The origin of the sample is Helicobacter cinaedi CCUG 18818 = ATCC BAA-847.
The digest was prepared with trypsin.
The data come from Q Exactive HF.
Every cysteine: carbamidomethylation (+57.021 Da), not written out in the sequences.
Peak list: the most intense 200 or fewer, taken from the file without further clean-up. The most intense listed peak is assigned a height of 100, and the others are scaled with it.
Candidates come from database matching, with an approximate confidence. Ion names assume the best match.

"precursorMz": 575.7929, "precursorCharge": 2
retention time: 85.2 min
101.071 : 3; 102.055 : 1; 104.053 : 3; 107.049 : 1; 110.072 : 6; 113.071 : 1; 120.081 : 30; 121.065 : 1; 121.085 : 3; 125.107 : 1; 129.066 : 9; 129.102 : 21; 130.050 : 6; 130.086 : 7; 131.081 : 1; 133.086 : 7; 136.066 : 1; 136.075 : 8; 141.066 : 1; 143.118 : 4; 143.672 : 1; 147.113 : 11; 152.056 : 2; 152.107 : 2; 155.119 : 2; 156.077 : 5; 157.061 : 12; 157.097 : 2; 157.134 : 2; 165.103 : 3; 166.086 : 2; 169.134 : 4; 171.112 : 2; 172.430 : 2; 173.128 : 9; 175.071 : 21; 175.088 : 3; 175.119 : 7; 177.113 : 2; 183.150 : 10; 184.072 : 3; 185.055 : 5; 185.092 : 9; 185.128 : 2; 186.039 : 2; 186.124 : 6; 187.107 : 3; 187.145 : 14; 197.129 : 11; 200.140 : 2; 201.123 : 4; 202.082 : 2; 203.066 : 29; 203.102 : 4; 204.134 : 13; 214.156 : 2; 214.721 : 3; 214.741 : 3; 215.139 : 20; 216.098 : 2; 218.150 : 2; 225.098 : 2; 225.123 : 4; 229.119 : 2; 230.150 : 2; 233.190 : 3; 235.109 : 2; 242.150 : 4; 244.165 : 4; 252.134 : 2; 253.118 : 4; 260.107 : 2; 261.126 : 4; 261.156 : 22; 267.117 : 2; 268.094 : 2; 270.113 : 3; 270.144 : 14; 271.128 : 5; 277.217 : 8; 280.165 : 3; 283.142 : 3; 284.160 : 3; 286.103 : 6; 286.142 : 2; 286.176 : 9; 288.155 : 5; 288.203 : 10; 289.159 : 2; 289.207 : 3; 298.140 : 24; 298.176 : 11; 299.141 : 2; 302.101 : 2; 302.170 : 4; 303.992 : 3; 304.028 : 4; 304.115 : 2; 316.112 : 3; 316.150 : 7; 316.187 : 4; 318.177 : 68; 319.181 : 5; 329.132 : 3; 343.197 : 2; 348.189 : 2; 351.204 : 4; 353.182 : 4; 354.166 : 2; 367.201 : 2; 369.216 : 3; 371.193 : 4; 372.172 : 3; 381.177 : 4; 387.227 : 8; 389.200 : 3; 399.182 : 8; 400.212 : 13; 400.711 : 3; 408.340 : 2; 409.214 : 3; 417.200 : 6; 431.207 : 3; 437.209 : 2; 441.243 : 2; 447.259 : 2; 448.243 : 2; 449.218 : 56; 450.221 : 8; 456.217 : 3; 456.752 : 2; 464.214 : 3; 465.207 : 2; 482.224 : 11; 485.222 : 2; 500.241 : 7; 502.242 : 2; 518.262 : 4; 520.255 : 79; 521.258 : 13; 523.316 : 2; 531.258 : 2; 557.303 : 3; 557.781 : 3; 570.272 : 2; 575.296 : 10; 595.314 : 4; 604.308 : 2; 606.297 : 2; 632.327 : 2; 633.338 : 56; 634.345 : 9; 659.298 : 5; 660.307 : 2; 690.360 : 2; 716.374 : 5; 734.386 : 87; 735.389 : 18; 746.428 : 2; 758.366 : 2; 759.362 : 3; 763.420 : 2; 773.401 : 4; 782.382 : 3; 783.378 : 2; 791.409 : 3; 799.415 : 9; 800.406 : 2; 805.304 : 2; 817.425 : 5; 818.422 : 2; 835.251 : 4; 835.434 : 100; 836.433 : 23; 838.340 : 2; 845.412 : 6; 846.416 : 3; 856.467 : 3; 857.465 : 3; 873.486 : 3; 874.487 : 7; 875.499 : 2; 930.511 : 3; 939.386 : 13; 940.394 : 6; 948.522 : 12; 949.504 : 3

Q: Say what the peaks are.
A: 147.113 y1 +K, 204.134 y2 +G, 261.156 y3 +G, 318.177 y4 +G, 449.218 y5 +M, 520.255 y6 +A, 633.338 y7 +L, 734.386 y8 +T, 835.434 y9 +T, 948.522 y10 +L, 203.066 b2 +N(deam)S, 316.150 b3 +L, 417.200 b4 +T, 129.102 y1-H2O, 130.086 y1-NH3, 186.124 y2-H2O, 187.107 y2-NH3, 716.374 y8-H2O, 817.425 y9-H2O, 409.214 y9-H2O(2+), 930.511 y10-H2O, 185.055 b2-H2O, 186.039 b2-NH3, 298.140 b3-H2O, 175.071 a2, 288.155 a3, 389.200 a4, 157.134 internal LA-CO, 173.128 internal SL-CO, 185.092 internal TT-H2O, 185.128 internal LA, 187.145 internal LT-CO, 197.129 internal LT-H2O, 201.123 internal SL, 203.102 internal TT, 215.139 internal LT, 260.107 internal AMG, 284.160 internal SLT-H2O, 286.176 internal TLA, 298.176 internal LTT-H2O, 302.170 internal SLT, 316.187 internal LTT, 387.227 internal TTLA, 104.053 immonium M, 299.141 b3-H2O+i, 319.181 y4+i, 450.221 y5+i, 521.258 y6+i, 634.345 y7+i, 735.389 y8+i, 818.422 y9-H2O+i, 836.433 y9+i

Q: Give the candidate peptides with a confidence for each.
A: N(deam)SLTTLAMGGGK
How sure: 98%

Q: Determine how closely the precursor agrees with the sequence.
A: The theoretical m/z is 575.7923, which gives an error of +1.1 ppm.

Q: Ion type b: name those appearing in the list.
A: b2, b3 and b4.

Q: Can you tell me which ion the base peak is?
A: m/z 835.434: y9, the last 9 residues (TTLAMGGGK), charge 1+.

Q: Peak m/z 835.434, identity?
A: m/z 835.434 corresponds to y9, i.e. the last 9 residues (TTLAMGGGK), charge 1+.